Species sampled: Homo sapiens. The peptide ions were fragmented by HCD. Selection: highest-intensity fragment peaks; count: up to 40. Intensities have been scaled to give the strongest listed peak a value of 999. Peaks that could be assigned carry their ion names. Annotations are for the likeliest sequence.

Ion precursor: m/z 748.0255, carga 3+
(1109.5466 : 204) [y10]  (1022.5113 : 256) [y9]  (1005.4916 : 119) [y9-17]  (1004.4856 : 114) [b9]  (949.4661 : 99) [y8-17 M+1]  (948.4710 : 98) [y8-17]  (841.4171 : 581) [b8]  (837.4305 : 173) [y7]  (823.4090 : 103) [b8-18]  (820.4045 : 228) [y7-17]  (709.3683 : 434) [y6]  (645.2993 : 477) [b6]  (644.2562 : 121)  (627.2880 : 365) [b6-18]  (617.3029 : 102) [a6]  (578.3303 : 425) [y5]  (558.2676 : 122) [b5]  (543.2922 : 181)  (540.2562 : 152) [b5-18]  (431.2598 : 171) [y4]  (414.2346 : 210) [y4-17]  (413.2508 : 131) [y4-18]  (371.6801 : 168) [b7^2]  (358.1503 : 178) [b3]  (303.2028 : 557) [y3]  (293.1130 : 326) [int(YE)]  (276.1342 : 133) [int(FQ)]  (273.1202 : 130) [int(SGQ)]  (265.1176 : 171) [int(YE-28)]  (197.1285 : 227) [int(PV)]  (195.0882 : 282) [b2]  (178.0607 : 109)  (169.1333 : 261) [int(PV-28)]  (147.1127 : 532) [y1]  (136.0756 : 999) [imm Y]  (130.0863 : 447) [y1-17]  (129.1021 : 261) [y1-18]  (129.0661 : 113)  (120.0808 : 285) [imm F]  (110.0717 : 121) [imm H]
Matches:
- GHYSLSPVYESGQQMFQGVK [secure]
Mods: none; Mass error: +1.0 ppm; Share of listed intensity explained: 95%; Species: Homo sapiens; Order not shown by the fragments: G1-H2, S4-L5, G12-Q13, G18-V19